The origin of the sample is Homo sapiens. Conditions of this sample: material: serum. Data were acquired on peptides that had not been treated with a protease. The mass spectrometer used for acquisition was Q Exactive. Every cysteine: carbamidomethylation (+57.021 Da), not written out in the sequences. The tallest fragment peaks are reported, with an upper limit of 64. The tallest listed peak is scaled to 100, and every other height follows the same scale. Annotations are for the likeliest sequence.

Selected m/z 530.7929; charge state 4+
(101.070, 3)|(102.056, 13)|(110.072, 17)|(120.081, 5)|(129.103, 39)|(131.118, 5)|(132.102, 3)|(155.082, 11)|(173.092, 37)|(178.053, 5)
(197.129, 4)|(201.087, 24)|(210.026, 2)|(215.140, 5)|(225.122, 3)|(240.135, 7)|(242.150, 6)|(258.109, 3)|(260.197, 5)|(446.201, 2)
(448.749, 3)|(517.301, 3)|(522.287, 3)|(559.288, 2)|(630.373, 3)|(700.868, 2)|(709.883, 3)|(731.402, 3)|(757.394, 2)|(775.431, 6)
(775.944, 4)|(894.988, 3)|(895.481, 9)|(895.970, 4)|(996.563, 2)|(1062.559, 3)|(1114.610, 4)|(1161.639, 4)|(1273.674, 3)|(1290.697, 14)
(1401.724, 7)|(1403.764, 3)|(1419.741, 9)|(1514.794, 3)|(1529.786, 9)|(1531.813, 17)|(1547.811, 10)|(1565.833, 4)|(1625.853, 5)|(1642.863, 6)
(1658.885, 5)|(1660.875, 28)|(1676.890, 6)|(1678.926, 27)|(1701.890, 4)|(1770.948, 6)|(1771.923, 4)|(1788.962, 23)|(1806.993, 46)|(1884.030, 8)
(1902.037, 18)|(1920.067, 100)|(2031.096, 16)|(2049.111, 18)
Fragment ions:
* 132.102 = y1+
* 260.197 = y2+
* 517.301 = y4+
* 630.373 = y5+
* 448.749 = y7++
* 1678.926 = y14+
* 1806.993 = y15+
* 1920.067 = y16+
* 2049.111 = y17+
* 201.087 = b2+
* 1788.962 = y15-H2O+
* 894.988 = y15-H2O++
* 895.481 = y15-NH3++
* 1902.037 = y16-H2O+
* 2031.096 = y17-H2O+
* 173.092 = a2+
* 242.150 = int. LQ
* 258.109 = int. QE
* 101.070 = immonium Q
* 102.056 = immonium E
* 110.072 = immonium H
Peptide matches:
  AELQEGARQKLHELQEKL (99%)
Calculated monoisotopic mass: 2119.1386 Da
Precursor mass error: +1.9 ppm
Source protein: Apolipoprotein A-I (APOA1, P02647)
Location: 148-165
Organism: Homo sapiens
Neutral mass: 2119.142 Da
Order taken from the database: E5-L11, H12-E13, Q15-E16